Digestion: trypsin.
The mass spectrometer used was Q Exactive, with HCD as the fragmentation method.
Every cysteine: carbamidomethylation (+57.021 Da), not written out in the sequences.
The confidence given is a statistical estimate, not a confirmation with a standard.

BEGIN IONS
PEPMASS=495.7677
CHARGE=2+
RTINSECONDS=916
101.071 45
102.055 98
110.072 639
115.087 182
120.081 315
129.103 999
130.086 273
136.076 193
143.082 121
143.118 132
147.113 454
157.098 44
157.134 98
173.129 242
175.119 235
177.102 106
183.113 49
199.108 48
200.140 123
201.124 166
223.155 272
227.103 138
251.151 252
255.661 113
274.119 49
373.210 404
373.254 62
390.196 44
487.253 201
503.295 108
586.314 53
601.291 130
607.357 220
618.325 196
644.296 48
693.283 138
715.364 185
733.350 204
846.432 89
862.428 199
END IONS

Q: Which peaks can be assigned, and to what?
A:
- y1-H2O+, 129.103
- y1+, 147.113
- y3+, 373.210
- imm(F), 120.081
- y1-NH3+, 130.086
- y4+, 487.253
- y7+, 862.428
- b5+, 618.325
- b6+, 715.364
- b5-NH3+, 601.291
- imm(E), 102.055

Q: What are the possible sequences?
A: KFDINPEK
Reliability: firm

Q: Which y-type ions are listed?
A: y1, y3, y4 and y7.

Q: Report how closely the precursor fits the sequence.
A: Taking 495.7664 as the calculated m/z, the error equals +2.7 ppm.